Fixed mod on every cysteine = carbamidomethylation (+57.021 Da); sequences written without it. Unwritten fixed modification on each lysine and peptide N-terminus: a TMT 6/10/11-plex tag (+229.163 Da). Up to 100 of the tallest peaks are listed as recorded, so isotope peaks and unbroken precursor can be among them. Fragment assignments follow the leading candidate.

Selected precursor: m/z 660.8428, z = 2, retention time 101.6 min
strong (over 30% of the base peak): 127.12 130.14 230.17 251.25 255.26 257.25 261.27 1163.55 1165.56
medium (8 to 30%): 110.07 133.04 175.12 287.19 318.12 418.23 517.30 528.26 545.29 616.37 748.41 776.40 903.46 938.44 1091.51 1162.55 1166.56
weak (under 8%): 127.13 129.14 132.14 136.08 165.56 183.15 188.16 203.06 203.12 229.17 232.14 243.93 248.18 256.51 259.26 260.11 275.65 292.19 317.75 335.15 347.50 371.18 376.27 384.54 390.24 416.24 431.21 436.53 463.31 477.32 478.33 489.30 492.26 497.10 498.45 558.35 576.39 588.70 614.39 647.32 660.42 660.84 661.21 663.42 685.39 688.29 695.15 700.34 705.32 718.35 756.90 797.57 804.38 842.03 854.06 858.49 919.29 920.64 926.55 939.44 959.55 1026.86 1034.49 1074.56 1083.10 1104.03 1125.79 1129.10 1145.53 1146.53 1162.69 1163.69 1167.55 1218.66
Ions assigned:
175.12,y1
335.15,y2
545.29,y4
705.32,y5
804.38,y6
903.46,y7
1034.49,y8
287.19,b1
418.23,b2
517.30,b3
616.37,b4
776.40,b5
318.12,y2-NH3
431.21,y3-NH3
528.26,y4-NH3
688.29,y5-NH3
390.24,a2
489.30,a3
748.41,a5
660.84,parent(2+)
371.18,int(CPL)
133.04,imm. C(cam)
230.17,cleaved tag
127.12,tag reporter
127.13,tag reporter
129.14,tag reporter
130.14,tag reporter
Putative peptide: GMVVCPLCR (prob. 99%)
Mods: only the fixed ones
Calculated mass: 1319.6715 Da
Precursor mass error: -0.3 ppm
Bond coverage: 7 of 8
From protein: Protein SSUH2 homolog (MGAL_10B003891, A0A8B6GUS4)
Residues: 382-390
Species: Mytilus galloprovincialis
Order not fixed by the main ion series: P6-L7

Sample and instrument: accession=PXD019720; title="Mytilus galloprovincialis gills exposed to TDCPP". Sample origin: Mytilus galloprovincialis. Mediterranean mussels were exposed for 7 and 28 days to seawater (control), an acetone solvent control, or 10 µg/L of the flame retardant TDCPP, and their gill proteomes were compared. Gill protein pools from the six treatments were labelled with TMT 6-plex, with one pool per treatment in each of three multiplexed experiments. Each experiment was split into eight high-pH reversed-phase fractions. The sample: run type: fraction series; material: gills; mixed conditions: control, solvent control (acetone) and TDCPP 10 µg/L at 7 and 28 days; extract: high pH reversed-phase peptide fraction; fraction: fraction 7. Digestion protease: trypsin. Acquired on LTQ Orbitrap Elite.